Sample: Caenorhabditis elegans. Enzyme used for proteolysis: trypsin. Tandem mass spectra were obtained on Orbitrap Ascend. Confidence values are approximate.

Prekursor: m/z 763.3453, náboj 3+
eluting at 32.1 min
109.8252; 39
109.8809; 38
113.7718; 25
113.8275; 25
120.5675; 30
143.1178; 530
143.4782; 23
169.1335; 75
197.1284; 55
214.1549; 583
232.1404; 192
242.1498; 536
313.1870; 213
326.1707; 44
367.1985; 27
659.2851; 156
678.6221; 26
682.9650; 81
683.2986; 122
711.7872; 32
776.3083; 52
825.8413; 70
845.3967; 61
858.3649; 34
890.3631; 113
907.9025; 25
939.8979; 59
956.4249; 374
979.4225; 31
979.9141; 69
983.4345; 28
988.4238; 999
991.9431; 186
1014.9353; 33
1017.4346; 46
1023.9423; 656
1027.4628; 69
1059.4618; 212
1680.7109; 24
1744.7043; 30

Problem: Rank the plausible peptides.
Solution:
- [Carbamidomethyl]-LAAPVEVEEM[Oxidation]EGDNNRNDGR (highly likely, 85%)
- something unlisted (less likely, 15%)

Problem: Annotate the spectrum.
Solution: a1 143.1178, internal PV-CO 169.1335, internal PV 197.1284, a2 214.1549, y2 232.1404, b2 242.1498, b3 313.1870, internal PVE 326.1707, y17+++ 659.2851, y18+++ 682.9650, y18+++ isotope 683.2986, y12++ 711.7872, y13++ 776.3083, y14++ 825.8413, y7 845.3967, y15-CH4SO++ 858.3649, y15++ 890.3631, y16-CH4SO++ 907.9025, y16++ 939.8979, y17-CH4SO++ 956.4249, y17-H2O++ 979.4225, y17-NH3++ 979.9141, y17++ 988.4238, y18-CH4SO++ 991.9431, y18-H2O++ 1014.9353, y18++ 1023.9423, y19-CH4SO++ 1027.4628, y19++ 1059.4618